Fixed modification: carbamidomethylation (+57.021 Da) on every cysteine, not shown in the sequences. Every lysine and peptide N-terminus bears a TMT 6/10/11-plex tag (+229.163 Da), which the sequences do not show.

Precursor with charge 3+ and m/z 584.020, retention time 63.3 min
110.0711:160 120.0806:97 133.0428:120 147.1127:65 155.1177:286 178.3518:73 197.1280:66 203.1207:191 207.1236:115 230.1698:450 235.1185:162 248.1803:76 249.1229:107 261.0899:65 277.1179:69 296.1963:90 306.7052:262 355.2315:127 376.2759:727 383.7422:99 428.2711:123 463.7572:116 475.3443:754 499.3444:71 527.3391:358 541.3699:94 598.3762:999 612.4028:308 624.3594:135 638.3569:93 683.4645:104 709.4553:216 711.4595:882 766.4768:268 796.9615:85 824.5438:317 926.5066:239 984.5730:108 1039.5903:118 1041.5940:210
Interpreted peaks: 376.2759 -> y1 +K, 475.3443 -> y2 +V, 612.4028 -> y3 +H, 306.7052 -> y3^2, 709.4553 -> y4 +P, 355.2315 -> y4^2, 766.4768 -> y5 +G, 383.7422 -> y5^2, 926.5066 -> y6 +C, 463.7572 -> y6^2, 1039.5903 -> y7 +L, 428.2711 -> b2 +PT, 527.3391 -> b3 +V, 598.3762 -> b4 +A, 711.4595 -> b5 +L, 824.5438 -> b6 +L, 984.5730 -> b7 +C, 1041.5940 -> b8 +G, 638.3569 -> b10^2 +PH, 499.3444 -> a3, 683.4645 -> a5, 207.1236 -> int PH-CO, 235.1185 -> int PH, 110.0711 -> immonium H, 133.0428 -> immonium C(cam), 230.1698 -> whole tag
Sequences that fit:
- PTVALLCGPHVK	0.99
Modifications: only the fixed ones; Molecular formula: C74[13C]8H138N18[15N]2O19S; Theoretical neutral mass: 1749.0377 Da; Share of listed intensity explained: 83%; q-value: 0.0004; Observed mass: 1749.038 Da; Residues the ladder does not order: P1-T2

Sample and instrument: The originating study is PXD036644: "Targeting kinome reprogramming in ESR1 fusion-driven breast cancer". The study covers Homo sapiens and Mus musculus. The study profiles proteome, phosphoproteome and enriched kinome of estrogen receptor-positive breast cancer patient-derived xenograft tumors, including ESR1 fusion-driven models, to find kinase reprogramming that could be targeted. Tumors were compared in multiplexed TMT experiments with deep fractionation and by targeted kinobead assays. The sample: material: patient-derived xenograft tumor; clinical group: ER-positive breast cancer; fraction: 04. The proteins had been digested by trypsin. Acquisition details: instrument LTQ Orbitrap, fragmentation HCD.